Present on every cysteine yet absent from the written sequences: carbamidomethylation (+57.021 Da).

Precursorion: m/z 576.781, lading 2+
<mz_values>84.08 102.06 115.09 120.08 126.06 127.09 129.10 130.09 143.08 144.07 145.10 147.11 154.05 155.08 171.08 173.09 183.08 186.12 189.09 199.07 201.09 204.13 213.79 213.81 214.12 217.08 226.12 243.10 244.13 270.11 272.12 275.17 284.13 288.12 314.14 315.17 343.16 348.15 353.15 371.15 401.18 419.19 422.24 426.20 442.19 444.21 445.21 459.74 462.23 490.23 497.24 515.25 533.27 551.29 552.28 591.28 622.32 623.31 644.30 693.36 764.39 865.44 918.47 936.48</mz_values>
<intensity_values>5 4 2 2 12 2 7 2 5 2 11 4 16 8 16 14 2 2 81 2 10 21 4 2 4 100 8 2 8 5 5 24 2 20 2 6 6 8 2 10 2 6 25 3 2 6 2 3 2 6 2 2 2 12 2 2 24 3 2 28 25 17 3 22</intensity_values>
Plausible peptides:
1. SEATAAAEFAGK	0.99
Modifications: none | Monoisotopic mass: 1151.5459 Da | Taxon: Dreissena polymorpha | Precursor neutral mass: 1151.547 Da | Order not shown by the fragments: S1-E2
Matched peaks: {"y1": 147.11, "y2": 204.13, "y3": 275.17, "y4": 422.24, "y5": 551.29, "y6": 622.32, "y7": 693.36, "y8": 764.39, "y9": 865.44, "y10": 936.48, "b2": 217.08, "b3": 288.12, "y1-H2O": 129.10, "y1-NH3": 130.09, "y2-H2O": 186.12, "y10-H2O": 918.47, "y10-H2O^2+": 459.74, "b2-H2O": 199.07, "b3-H2O": 270.11, "b4-H2O": 371.15, "b5-H2O": 442.19, "a2": 189.09, "internal AA-CO": 115.09, "internal AA": 143.08, "internal AT-CO": 145.10, "internal AT-H2O": 155.08, "internal AT": 173.09, "internal EA-H2O": 183.08, "internal EA": 201.09, "internal AAA": 214.12, "internal ATA-H2O": 226.12, "internal ATA": 244.13, "internal AAE": 272.12, "internal ATAA": 315.17, "internal AAAE": 343.16, "internal AEF": 348.15, "internal AAEF": 419.19, "imm K-NH3": 84.08, "imm E": 102.06, "imm F": 120.08}

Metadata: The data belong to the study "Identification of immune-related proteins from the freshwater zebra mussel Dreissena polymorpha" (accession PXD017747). Sample origin: Dreissena polymorpha. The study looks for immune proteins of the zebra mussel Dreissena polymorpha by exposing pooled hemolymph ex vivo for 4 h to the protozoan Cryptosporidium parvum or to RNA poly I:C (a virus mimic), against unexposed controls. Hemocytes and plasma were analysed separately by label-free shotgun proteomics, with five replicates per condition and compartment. The digest was prepared with trypsin. Analysis was carried out on Q Exactive HF.